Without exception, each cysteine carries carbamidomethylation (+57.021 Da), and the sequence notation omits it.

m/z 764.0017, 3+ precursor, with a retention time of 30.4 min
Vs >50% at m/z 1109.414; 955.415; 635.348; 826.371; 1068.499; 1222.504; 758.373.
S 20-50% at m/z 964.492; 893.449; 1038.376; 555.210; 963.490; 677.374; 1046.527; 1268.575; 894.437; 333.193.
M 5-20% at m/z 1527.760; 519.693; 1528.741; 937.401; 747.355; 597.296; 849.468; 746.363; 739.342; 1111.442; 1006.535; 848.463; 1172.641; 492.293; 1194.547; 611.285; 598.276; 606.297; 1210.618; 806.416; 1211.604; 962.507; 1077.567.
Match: ADGDHYSYEALLESQDYWK [high, 90%]
Molecular formula: C103H140N24O36; Calculated mass: 2288.9862 Da; Error: -1.3 ppm; Share of listed intensity explained: 46%; Bonds covered: 8 of 18; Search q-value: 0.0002; Protein: Cyclic nucleotide-binding domain protein (MXAN_6248, Q1CYZ6); Species: Myxococcus xanthus; Neutral mass: 2288.983 Da; Specificity: one end was not made by the enzyme; Order taken from the database: A1-E9, D16-Y17, W18-K19
Fragment assignments:
- b10, 1109.41
- y7, 955.42
- y6, 826.37
- y8, 1068.50
- b11, 1222.50
- b9, 1038.38
- b10++, 555.21
- y2, 333.19
- b9++, 519.69
- y7-H2O, 937.40
- y5, 739.34
- y4, 611.29

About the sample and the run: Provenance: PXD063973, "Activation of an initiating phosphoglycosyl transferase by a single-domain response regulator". This sample is of Myxococcus xanthus DK 1622 origin. Sample conditions: strain: DK1622 background; material: cells. For digestion, trypsin was used. The instrument in this experiment was Orbitrap Exploris 480; ions were fragmented by HCD.